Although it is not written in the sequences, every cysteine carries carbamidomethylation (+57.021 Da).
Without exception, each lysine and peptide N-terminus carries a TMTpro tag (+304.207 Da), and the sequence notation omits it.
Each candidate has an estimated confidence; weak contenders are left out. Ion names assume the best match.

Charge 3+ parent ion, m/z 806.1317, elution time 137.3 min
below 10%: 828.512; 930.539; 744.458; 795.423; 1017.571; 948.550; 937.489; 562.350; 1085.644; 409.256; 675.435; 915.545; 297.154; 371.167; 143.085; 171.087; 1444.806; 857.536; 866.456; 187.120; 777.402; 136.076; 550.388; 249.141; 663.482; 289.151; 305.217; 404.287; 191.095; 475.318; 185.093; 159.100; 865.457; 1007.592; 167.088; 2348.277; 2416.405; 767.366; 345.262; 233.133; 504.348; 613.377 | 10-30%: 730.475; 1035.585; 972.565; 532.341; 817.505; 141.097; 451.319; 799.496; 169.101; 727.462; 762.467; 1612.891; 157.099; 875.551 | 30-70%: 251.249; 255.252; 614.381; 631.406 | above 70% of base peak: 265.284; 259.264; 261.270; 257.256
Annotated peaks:
m/z 451.319: y1
m/z 614.381: y2
m/z 727.462: y3
m/z 828.512: y4
m/z 915.545: y5
m/z 972.565: y6
m/z 1085.644: y7
m/z 532.341: b3
m/z 631.406: b4
m/z 730.475: b5
m/z 817.505: b6
m/z 948.550: b7
m/z 1035.585: b8
m/z 1444.806: b12
m/z 799.496: b6-18
m/z 930.539: b7-18
m/z 1017.571: b8-18
m/z 504.348: a3
m/z 297.154: int. PAQ
m/z 136.076: imm Y
Candidate: AGVVVSMSPAQLGSTIYK
Confidence in the match: almost certain, 99%
Other contenders: none found
Modifications: only the fixed ones; Chemical formula: C96[13C]14H184N22[15N]4O31S; Precursor error: +1.7 ppm; Cleavages seen: 13 of 17; Source protein: Succinate--CoA ligase [ADP/GDP-forming] subunit alpha, mitochondrial (Suclg1, A0A8C2LLF2); Protein's organism: Cricetulus griseus; Neutral mass: 2415.373 Da; Termini: one end was not made by the enzyme; Order taken from the database: A1-V3, P9-Q11

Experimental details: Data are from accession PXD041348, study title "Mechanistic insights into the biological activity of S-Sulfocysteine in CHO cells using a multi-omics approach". This sample is of Cricetulus griseus origin. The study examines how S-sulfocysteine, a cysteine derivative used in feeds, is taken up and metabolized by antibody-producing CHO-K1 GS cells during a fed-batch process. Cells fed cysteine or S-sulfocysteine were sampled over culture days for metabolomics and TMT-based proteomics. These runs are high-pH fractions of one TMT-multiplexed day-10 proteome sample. Protease: trypsin. The instrument was timsTOF Pro.